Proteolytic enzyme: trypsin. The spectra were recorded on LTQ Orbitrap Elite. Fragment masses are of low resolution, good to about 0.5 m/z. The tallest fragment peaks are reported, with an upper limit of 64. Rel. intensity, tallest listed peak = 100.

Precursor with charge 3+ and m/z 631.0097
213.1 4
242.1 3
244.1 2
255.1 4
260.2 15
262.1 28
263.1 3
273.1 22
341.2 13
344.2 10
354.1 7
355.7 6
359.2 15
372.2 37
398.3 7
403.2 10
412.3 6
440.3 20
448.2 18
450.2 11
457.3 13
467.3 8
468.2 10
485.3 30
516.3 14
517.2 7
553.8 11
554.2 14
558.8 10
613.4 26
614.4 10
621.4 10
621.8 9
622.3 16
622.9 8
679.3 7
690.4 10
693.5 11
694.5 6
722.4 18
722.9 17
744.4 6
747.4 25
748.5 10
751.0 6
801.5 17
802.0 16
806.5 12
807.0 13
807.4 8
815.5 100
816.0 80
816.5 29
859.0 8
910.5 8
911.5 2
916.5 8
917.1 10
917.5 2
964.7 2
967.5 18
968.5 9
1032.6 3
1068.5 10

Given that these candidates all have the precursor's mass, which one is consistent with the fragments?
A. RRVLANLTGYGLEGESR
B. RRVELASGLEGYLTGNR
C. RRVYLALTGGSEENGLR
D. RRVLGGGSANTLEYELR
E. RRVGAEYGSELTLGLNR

Answer: A
b and y ions matched in the spectrum: 13 for A, 4 for B, 6 for C, 5 for D and 3 for E.

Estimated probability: 0.99
Fragment assignments:
y2-H2O	244.1
y2	262.1
b6++	355.7
b3	412.3
y4	448.2
y6	690.4
b6-NH3	693.5
b6-NH3 M+1	694.5
b13++	722.4
y7	747.4
y7 M+1	748.5
b14++	751.0
b7-NH3 or b15-H2O++	806.5
b15++	815.5
y8	910.5
y8 M+1	911.5
y9	967.5
y9 M+1	968.5
y10	1068.5